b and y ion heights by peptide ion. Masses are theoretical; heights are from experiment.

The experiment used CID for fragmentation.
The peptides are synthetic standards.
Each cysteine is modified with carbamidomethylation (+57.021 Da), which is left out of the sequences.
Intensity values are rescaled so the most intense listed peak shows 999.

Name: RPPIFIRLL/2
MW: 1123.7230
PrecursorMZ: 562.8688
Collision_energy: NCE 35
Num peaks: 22
245.186 112 y2
254.161 38 b2
257.689 1 y4 2+
306.187 3 b5 2+
331.223 3 y5 2+
351.214 6 b3
362.729 48 b6 2+
401.287 33 y3
436.292 119 y7 2+
440.779 766 b7 2+
464.298 95 b4
484.818 652 y8 2+
497.321 505 b8 2+
514.371 56 y4
611.366 161 b5
661.440 86 y5
724.450 184 b6
774.524 45 y6
871.576 214 y7
880.552 133 b7
968.629 999 y8
993.636 44 b8

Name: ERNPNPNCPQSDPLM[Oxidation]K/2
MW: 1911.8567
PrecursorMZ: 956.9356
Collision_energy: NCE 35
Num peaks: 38
286.151 9 b2
294.148 22 y2
400.194 25 b3
407.232 6 y3
466.231 2 y8 2+
491.712 1 b8 2+
497.247 3 b4
504.285 487 y4
540.238 4 b9 2+
546.247 1 y9 2+
604.267 2 b10 2+
611.290 92 b5
619.312 13 y5
651.794 5 y11 2+
706.344 20 y6
708.342 8 b6
757.342 11 y13 2+
810.365 30 b14 2+
814.364 6 y14 2+
822.385 42 b7
834.403 4 y7
883.883 83 b15 2+
892.414 248 y15 2+
931.455 95 y8
982.416 88 b8
1079.469 6 b9
1091.486 30 y9
1205.529 3 y10
1207.527 40 b10
1294.559 25 b11
1302.582 75 y11
1409.586 999 b12
1416.625 6 y12
1506.639 6 b13
1513.677 43 y13
1619.723 36 b14
1627.720 19 y14
1766.758 5 b15

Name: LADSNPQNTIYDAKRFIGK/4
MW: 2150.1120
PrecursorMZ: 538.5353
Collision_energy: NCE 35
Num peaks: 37
159.113 1 y3 2+
185.128 63 b2
204.134 3 y2
250.166 1 y6 3+
300.155 55 b3
312.187 3 y8 3+
317.218 18 y3
366.542 7 y9 3+
387.187 21 b4
404.236 25 y10 3+
464.287 8 y4
467.777 31 y8 2+
501.230 161 b5
518.619 58 y13 3+
563.285 29 b15 3+
588.985 132 y15 3+
598.283 18 b6
605.851 175 y10 2+
612.308 36 b16 3+
620.388 22 y5
669.009 41 b18 3+
713.396 999 y12 2+
726.342 38 b7
748.483 4 y6
777.425 30 y13 2+
819.520 6 y7
825.952 241 y14 2+
840.385 12 b8
844.424 1 b15 2+
882.973 25 y15 2+
926.489 8 y16 2+
934.547 1 y8
941.432 15 b9
1003.010 1 b18 2+
1019.521 1 y18 2+
1054.516 1 b10
1097.610 1 y9

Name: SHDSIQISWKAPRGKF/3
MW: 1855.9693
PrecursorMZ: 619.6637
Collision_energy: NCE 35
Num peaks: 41
214.082 1 b4 2+
225.098 124 b2
254.156 3 y4 2+
294.181 5 y2
302.682 5 y5 2+
338.200 15 y6 2+
340.125 34 b3
351.203 6 y3
391.196 11 b7 2+
402.248 26 y7 2+
427.157 15 b4
434.712 8 b8 2+
495.288 30 y8 2+
507.304 8 y4
527.751 16 b9 2+
538.804 56 y9 2+
540.241 31 b5
595.346 24 y10 2+
604.357 144 y5
627.317 7 b11 2+
659.375 31 y11 2+
668.300 45 b6
675.394 181 y6
715.917 58 y12 2+
753.894 15 b13 2+
759.433 258 y13 2+
781.384 46 b7
782.405 31 b14 2+
803.489 91 y7
816.946 999 y14 2+
846.452 49 b15 2+
868.416 32 b8
885.476 5 y15 2+
989.568 35 y8
1054.495 19 b9
1076.600 36 y9
1182.590 5 b10
1189.684 8 y10
1253.627 1 b11
1317.743 3 y11
1350.680 1 b12

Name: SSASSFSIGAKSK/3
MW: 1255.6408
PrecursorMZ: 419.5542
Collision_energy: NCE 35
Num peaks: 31
147.113 45 y1
175.071 106 b2
217.142 3 y4 2+
234.145 8 y2
245.653 27 y5 2+
246.108 27 b3
302.195 20 y6 2+
333.140 14 b4
345.711 16 y7 2+
362.240 26 y3
419.245 2 y8 2+
420.173 1 b5
433.277 9 y4
462.761 46 y9 2+
490.298 62 y5
506.277 194 y10 2+
512.259 6 b11 2+
541.796 999 y11 2+
555.775 10 b12 2+
567.241 7 b6
585.312 103 y12 2+
603.382 15 y6
654.273 6 b7
690.414 8 y7
767.357 1 b8
824.378 1 b9
837.483 1 y8
895.416 1 b10
924.515 1 y9
1011.547 1 y10
1023.511 1 b11

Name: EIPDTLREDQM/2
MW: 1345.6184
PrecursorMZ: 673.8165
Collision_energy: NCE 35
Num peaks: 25
243.134 10 b2
278.117 9 y2
340.187 1 b3
393.144 4 y3
396.189 1 y6 2+
413.227 1 b7 2+
455.214 3 b4
477.748 1 b8 2+
504.227 3 y8 2+
522.186 7 y4
535.262 11 b9 2+
552.753 999 y9 2+
556.261 7 b5
599.291 70 b10 2+
609.295 10 y10 2+
678.288 22 y5
791.372 16 y6
825.446 10 b7
892.419 20 y7
954.489 7 b8
1007.446 7 y8
1069.516 16 b9
1104.499 114 y9
1197.575 5 b10
1217.583 1 y10

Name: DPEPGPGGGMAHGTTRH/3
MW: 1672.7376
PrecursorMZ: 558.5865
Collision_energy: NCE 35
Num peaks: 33
213.087 44 b2
286.151 1 y5 2+
312.178 1 y2
342.130 195 b3
354.680 9 y6 2+
390.199 6 y7 2+
439.182 10 b4
455.719 4 y8 2+
484.230 16 y9 2+
496.204 12 b5
514.273 17 y4
541.251 26 y11 2+
552.232 6 b12 2+
571.295 16 y5
580.743 4 b13 2+
589.778 66 y12 2+
618.289 50 y13 2+
631.267 1 b14 2+
650.278 2 b7
666.815 999 y14 2+
681.791 1 b15 2+
707.299 1 b8
708.354 6 y6
731.336 46 y15 2+
759.841 15 b16 2+
764.321 2 b9
779.391 2 y7
895.361 2 b10
966.399 2 b11
967.453 3 y9
1024.474 1 y10
1081.496 1 y11
1178.548 1 y12

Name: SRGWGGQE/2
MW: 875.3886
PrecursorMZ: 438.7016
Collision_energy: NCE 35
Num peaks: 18
148.060 300 y1
244.124 151 b4 2+
244.140 151 b2
272.635 4 b5 2+
276.119 63 y2
301.146 48 b6 2+
301.162 48 b3
333.140 61 y3
365.175 434 b7 2+
390.162 198 y4
395.186 7 y7 2+
487.241 511 b4
544.263 286 b5
576.241 17 y5
601.284 237 b6
633.263 145 y6
729.343 999 b7
789.364 2 y7

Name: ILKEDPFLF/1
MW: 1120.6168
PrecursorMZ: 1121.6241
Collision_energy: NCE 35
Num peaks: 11
355.270 23 b3
484.313 49 b4
523.292 128 y4
599.340 502 b5
638.318 41 y5
696.393 18 b6
767.361 13 y6
843.461 168 b7
895.456 199 y7
956.545 999 b8
1008.540 32 y8

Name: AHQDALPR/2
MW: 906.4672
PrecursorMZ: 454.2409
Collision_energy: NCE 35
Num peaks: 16
175.119 36 y1
209.103 681 b2
262.117 2 b5 2+
272.172 160 y2
286.164 4 y5 2+
337.162 179 b3
350.193 2 y6 2+
367.185 9 b7 2+
385.256 55 y3
418.722 352 y7 2+
523.226 45 b5
571.320 309 y5
636.310 120 b6
699.378 999 y6
733.363 15 b7
836.437 2 y7

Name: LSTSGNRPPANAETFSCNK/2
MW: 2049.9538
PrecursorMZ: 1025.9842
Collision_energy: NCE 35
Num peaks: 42
421.186 136 y3
446.225 8 b5
491.259 73 b10 2+
508.218 456 y4
535.732 119 y9 2+
560.267 40 b6
571.251 9 y10 2+
648.321 32 b13 2+
655.287 274 y5
668.304 31 y12 2+
716.369 999 b7
746.354 26 y13 2+
756.334 701 y6
772.379 56 b15 2+
803.376 66 y14 2+
813.421 74 b8
815.895 90 b16 2+
831.886 60 y15 2+
875.402 116 y16 2+
885.377 129 y7
895.910 46 b17 2+
910.474 27 b9
925.926 319 y17 2+
956.414 282 y8
981.511 292 b10
1070.457 121 y9
1095.554 346 b11
1141.494 41 y10
1166.591 249 b12
1238.547 69 y11
1295.634 922 b13
1335.600 829 y12
1396.682 327 b14
1491.701 86 y13
1543.750 533 b15
1605.744 28 y14
1630.782 215 b16
1662.765 28 y15
1749.797 9 y16
1790.813 134 b17
1850.845 5 y17
1904.856 46 b18

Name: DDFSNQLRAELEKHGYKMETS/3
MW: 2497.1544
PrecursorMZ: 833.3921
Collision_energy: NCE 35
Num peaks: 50
231.061 5 b2
298.141 52 y5 2+
336.140 27 y3
378.130 48 b3
408.184 18 y7 2+
465.162 41 b4
467.181 110 y4
476.713 509 y8 2+
488.728 59 b8 2+
524.246 28 b9 2+
540.761 100 y9 2+
579.205 53 b5
588.768 49 b10 2+
595.276 142 y5
605.282 55 y10 2+
645.310 73 b11 2+
661.824 153 y11 2+
707.263 113 b6
709.831 137 b12 2+
726.345 125 y12 2+
758.339 295 y6
773.878 119 b13 2+
815.360 999 y7
820.347 129 b7
842.408 33 b14 2+
870.919 97 b15 2+
896.457 135 y15 2+
952.419 959 y8
952.450 959 b16 2+
960.486 91 y16 2+
976.448 116 b8
1016.498 244 b17 2+
1017.507 487 y17 2+
1047.485 74 b9
1061.023 168 y18 2+
1080.514 121 y9
1082.018 203 b18 2+
1134.557 44 y19 2+
1146.539 524 b19 2+
1176.528 224 b10
1197.063 54 b20 2+
1209.557 44 y10
1289.612 127 b11
1322.641 38 y11
1418.655 319 b12
1451.683 4 y12
1522.721 4 y13
1546.750 220 b13
1683.808 3 b14
1903.893 3 b16